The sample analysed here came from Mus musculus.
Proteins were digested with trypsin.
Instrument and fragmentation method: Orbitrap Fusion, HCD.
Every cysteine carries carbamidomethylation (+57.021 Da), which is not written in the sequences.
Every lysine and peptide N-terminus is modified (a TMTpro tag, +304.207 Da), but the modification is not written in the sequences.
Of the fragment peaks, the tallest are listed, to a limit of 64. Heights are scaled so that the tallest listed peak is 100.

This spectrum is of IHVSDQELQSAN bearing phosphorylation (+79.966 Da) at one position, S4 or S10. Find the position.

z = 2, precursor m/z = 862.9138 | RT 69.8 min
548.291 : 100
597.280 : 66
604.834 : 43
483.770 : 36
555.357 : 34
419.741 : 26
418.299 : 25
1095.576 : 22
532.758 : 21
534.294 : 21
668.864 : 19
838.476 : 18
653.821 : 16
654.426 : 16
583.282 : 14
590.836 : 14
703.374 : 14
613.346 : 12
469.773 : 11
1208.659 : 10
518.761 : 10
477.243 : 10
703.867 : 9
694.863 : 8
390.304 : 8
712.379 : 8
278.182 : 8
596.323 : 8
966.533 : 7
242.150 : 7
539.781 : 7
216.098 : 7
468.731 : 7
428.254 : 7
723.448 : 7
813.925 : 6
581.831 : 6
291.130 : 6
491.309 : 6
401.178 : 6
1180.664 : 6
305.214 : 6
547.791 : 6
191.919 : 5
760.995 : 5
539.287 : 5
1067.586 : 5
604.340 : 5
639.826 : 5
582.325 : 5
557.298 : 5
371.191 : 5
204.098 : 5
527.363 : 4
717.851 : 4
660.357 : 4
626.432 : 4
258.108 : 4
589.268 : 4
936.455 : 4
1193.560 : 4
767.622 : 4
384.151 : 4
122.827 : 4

Supporting ion data: b6(2+) at 532.758, b7(2+) at 597.280 and b8(2+) at 653.821. Fit: S4, not S10. IHVS(ph)DQELQSAN, modified at S4.

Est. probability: 0.99
Interpreted peaks:
mz,ion
548.29,b7-H3PO4(2+)
597.28,b7(2+)
604.83,b8-H3PO4(2+)
483.77,b6-H3PO4(2+)
555.36,b2
418.30,b1
1095.58,b7-H3PO4
532.76,b6(2+)
668.86,b9-H3PO4(2+)
838.48,b5-H3PO4
653.82,b8(2+)
654.43,b3
1208.66,b8-H3PO4
390.30,a1
712.38,b10-H3PO4(2+)
966.53,b6-H3PO4
242.15,int(LQ)
216.10,int(QS)
723.45,b4-H3PO4
813.93,prec-H3PO4(2+)
291.13,y3
401.18,y4-H2O
305.21,tag ion
371.19,int(QEL)
204.10,y2
527.36,a2
717.85,b9(2+)
626.43,a3
258.11,int(QE)
936.46,b5
1193.56,b7